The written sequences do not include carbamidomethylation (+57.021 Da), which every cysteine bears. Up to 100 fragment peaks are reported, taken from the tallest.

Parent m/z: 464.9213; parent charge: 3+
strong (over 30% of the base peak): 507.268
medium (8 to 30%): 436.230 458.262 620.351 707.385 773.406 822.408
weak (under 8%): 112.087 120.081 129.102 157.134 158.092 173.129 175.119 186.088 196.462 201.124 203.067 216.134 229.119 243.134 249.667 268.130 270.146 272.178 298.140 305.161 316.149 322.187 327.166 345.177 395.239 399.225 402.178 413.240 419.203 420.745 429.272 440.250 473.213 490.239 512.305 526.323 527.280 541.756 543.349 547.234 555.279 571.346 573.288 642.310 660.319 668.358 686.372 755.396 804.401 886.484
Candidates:
1. SKELIDSLANFR (99%)
Chemical formula: C61H101N17O20
Bonds covered: 10 of 11
Source protein: Uncharacterized protein (SMACR_03336, A0A8S8ZG01)
Species: Sordaria macrospora
Observed mass: 1391.742 Da
Order not fixed by the main ion series: S1-K2
Peaks accounted for:
112.087 imm R-NH3
120.081 imm F
158.092 y1-NH3
173.129 SL-CO internal
175.119 y1
186.088 AN internal
201.124 SL internal
203.067 DS internal
216.134 b2
229.119 ID internal
243.134 EL internal
298.140 IDS-H2O internal
305.161 y2-NH3
316.149 IDS internal
322.187 y2
327.166 b3-H2O
345.177 b3
419.203 y3-NH3
436.230 y3
440.250 b4-H2O
458.262 b4
490.239 y4-NH3
507.268 y4
527.280 b10-H2O++
543.349 a5
571.346 b5
620.351 y5
668.358 b6-H2O
686.372 b6
707.385 y6
755.396 b7-H2O
773.406 b7
804.401 y7-H2O
822.408 y7
886.484 b8

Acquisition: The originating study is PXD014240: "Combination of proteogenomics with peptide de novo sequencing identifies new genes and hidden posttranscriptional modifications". The sample under study is from Sordaria macrospora. Experimental condition: strain: R19027 (wild type); genotype: wild type; genome: PRJNA391581; material: mycelium; time: 7 days; medium: BMM liquid medium; method: trypsin digestion, pH 8. The digestion used trypsin.